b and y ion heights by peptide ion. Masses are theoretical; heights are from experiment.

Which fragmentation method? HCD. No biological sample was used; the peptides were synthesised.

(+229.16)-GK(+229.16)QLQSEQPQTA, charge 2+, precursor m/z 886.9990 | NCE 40
191.103 3 y2
287.192 4 b1
319.161 6 y3
416.214 27 y4
550.845 36 b6++
615.366 100 b7++
644.450 20 b2
679.396 97 b8++
727.922 11 b9++
772.508 34 b3
791.951 4 b10++
885.592 23 b4
1013.651 27 b5
1100.683 13 b6
1229.725 31 b7
1357.784 16 b8

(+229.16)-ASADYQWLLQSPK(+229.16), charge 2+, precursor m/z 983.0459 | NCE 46
301.207 23 b1
376.276 19 y1
388.239 23 b2
459.276 12 b3
473.328 34 y2
560.361 8 y3
574.303 100 b4
688.419 2 y4
737.367 22 b5
801.503 1 y5
865.425 36 b6
1051.505 6 b7
1164.589 2 b8

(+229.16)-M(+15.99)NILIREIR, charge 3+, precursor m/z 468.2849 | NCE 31
175.119 33 y1
287.177 2 y4++
288.203 100 y2
343.719 3 y5++
377.206 2 b1
417.246 7 y3
456.803 2 y7++
491.249 10 b2
493.805 4 b6++
513.825 11 y8++
558.326 20 b7++
604.333 7 b3
614.868 3 b8++
717.417 3 b4

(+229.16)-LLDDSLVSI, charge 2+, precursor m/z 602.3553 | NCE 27
132.102 9 y1
219.134 82 y2
318.202 5 y3
343.254 1 b1
686.392 7 b4
773.424 35 b5
886.508 100 b6
985.577 66 b7
1072.609 6 b8

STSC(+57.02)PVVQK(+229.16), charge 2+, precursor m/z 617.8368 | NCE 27
189.087 9 b2
376.276 23 y1
400.266 63 y5++
436.150 16 b4
480.281 27 y6++
504.334 59 y2
523.797 5 y7++
603.403 40 y3
632.271 8 b6
702.471 10 y4
731.339 7 b7
799.524 100 y5

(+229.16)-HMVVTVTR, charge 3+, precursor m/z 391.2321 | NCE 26
175.119 13 y1
184.118 5 b1++
238.645 2 y4++
249.638 20 b2++
276.167 10 y2
288.179 3 y5++
299.173 20 b3++
348.707 3 b4++
367.229 77 b1
375.235 19 y3
476.283 100 y4
498.270 86 b2
575.351 99 y5
597.338 48 b3
674.420 17 y6
696.406 5 b4
805.460 1 y7

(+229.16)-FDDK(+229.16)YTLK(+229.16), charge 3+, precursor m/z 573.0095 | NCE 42
376.276 100 y1
377.239 25 b1
482.779 17 b4++
489.360 40 y2
492.266 67 b2
555.868 68 y5++
564.310 11 b5++
590.407 45 y3
607.292 96 b3
613.381 27 y6++
614.834 18 b6++
670.895 15 y7++
671.376 14 b7++
753.471 29 y4

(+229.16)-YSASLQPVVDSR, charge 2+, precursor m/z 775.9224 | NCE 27
262.151 100 y2
393.234 12 b1
672.367 6 y6
879.477 12 b6
1289.694 12 b10

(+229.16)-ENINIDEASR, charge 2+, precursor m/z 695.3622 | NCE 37
175.119 50 y1
262.151 8 y2
333.188 42 y3
359.213 34 b1
462.231 100 y4
473.256 41 b2
577.258 8 y5
586.340 24 b3
690.342 5 y6
700.383 38 b4
804.385 11 y7
813.467 11 b5
917.469 6 y8
928.494 35 b6
1031.512 14 y9
1057.536 12 b7
1128.573 4 b8
1215.605 7 b9

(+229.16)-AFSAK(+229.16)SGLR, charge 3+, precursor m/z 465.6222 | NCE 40
175.119 100 y1
288.203 6 y2
301.207 20 b1
345.224 4 y3
430.779 5 y6++
432.257 8 y4
448.276 13 b2
474.295 9 y7++
482.305 27 b5++
525.821 14 b6++
535.308 13 b3
547.830 21 y8++
554.332 46 b7++
606.345 9 b4
610.874 21 b8++
860.552 3 y6
947.584 5 y7

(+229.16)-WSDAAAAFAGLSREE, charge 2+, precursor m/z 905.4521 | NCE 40
148.060 2 y1
277.103 5 y2
381.193 2 y7++
416.250 33 b1
433.204 11 y3
503.282 17 b2
520.236 11 y4
525.764 1 y10++
561.283 3 y11++
618.308 100 b3
633.320 4 y5
689.346 34 b4
690.342 19 y6
760.383 46 b5
761.379 22 y7
767.404 4 b13++
831.420 42 b6
831.925 2 b14++
902.457 45 b7
908.447 10 y8
979.484 11 y9
1049.525 11 b8
1050.521 15 y10
1120.562 6 b9
1121.559 11 y11
1177.584 9 b10
1192.596 53 y12
1307.623 5 y13
1377.700 1 b12
1394.655 14 y14

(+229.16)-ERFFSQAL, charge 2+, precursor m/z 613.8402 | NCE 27
132.102 11 y1
203.139 21 y2
331.198 3 y3
359.213 7 b1
405.229 8 b4++
418.230 3 y4
448.745 11 b5++
512.774 62 b6++
515.314 5 b2
548.293 100 b7++
565.298 1 y5
712.366 2 y6
809.451 3 b4
868.468 5 y7
896.483 3 b5
1024.541 7 b6
1095.578 3 b7

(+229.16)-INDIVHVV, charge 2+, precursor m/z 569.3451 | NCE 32
217.155 5 y2
343.254 4 b1
354.214 15 y3
453.282 1 y4
461.271 100 b6++
510.806 20 b7++
566.366 2 y5
572.324 20 b3
685.408 27 b4
784.477 87 b5
921.536 5 b6